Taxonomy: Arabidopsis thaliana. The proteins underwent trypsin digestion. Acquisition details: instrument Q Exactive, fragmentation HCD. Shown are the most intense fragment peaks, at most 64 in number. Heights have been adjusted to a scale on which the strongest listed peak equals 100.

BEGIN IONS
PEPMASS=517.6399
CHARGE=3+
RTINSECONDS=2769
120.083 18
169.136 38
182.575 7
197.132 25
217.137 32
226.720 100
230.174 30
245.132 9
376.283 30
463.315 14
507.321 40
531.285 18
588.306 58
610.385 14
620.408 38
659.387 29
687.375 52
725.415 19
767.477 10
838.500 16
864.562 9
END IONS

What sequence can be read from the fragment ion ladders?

The precursor appears at m/z 517.6399 with charge 3+; its neutral mass is 1549.898 Da.

Starting from water plus a proton (19.018), the y series reads from the C-terminus:
y1 376.283: +357.265 = K(+229.16)
y2 507.321: +131.038 = M
y3 620.408: +113.087 = L/I
y4 767.477: +147.069 = F
The gap from the last y ion to the whole peptide (MH+) is 783.43, which corresponds to a gap, not read here

b ions, from the N-terminus, starting at a proton (1.007):
b2 531.285: +530.278 = a gap consistent with D + W, after taking off the terminal +229.16
b3 588.306: +57.021 = G
b4 687.375: +99.069 = V

Joining the ladders at b 687.375 and y 767.477: 97.06 = P

Putting the steps together: <gap 530.278>GVPFLMK[TMT6plex]. This is not a full sequence. Mass does not tell L from I, so L stands for either.

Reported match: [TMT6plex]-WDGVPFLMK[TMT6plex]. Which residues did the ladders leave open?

The gap of 530.278 is [TMT6plex]-WD, calculated 530.269.
The whole peptide comes to 1549.873 Da, against 1549.898 measured.

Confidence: high
Peaks accounted for: 588.306 b3 | 687.375 b4 | 507.321 y2 | 169.136 internal-VP-CO | 620.408 y3 | 217.137 internal-PF-CO | 230.174 tag ion | 376.283 y1 | 659.387 a4 | 197.132 internal-VP | 531.285 b2 | 120.083 immonium F | 767.477 y4 | 245.132 internal-PF